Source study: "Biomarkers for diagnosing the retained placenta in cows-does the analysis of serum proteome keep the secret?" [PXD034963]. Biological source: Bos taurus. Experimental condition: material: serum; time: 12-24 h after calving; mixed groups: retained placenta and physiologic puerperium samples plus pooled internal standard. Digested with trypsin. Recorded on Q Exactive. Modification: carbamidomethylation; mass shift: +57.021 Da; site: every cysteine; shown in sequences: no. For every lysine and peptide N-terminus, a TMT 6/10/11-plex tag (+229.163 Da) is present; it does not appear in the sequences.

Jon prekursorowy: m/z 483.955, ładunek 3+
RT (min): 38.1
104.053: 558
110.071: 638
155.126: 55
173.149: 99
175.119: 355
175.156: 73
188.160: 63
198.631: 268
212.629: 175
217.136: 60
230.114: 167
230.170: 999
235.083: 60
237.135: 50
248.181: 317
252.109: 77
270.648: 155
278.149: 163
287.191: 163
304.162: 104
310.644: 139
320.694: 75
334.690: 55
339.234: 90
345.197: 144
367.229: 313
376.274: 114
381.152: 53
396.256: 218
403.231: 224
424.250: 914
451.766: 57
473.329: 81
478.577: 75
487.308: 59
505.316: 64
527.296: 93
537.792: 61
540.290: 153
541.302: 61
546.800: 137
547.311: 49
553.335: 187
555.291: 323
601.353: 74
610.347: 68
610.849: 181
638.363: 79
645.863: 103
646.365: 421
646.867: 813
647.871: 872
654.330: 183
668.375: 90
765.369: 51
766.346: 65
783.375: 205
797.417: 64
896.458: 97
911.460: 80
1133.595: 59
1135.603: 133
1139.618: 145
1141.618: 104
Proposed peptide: N[+0.9840]GGKEEK
Confidence in the match: very weak, 25%
Alternative assignments: other, moderate, 75%
Precursor neutral mass: 1448.843 Da
Ions assigned: 230.170 is intact tag | 553.335 is y6 2+ | 345.197 is b1 | 376.274 is y1 | 505.316 is y2 | 537.792 is b6 2+ | 487.308 is y2-H2O